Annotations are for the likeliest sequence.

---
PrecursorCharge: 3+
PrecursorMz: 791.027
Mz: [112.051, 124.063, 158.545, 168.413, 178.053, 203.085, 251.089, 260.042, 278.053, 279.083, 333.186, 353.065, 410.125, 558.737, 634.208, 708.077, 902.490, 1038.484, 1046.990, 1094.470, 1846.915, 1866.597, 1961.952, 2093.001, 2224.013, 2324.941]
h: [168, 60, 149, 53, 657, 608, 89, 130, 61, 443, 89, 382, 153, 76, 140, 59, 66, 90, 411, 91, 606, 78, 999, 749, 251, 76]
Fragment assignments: 1961.952 -> y18 | 2093.001 -> y19 | 1846.915 -> y17 | 279.083 -> b2 | 1046.990 -> y19++ | 2224.013 -> y20 | 410.125 -> b3 | 1038.484 -> y19-NH3++ | 251.089 -> a2 | 333.186 -> y3 | 902.490 -> y8
Proposed sequence: M[Oxidation]MMDSSNQQSNAKVELLDSAR, probability 50%; alternatively MM[Oxidation]MDSSNQQSNAKVELLDSAR, probability 40%
Localization is not certain.
Organism: Escherichia coli

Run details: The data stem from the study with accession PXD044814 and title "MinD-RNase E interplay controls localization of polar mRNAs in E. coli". Source organism: Escherichia coli. enzyme=trypsin. Run on Q Exactive Plus. Charge deconvolution was applied to those fragments whose charge was readable.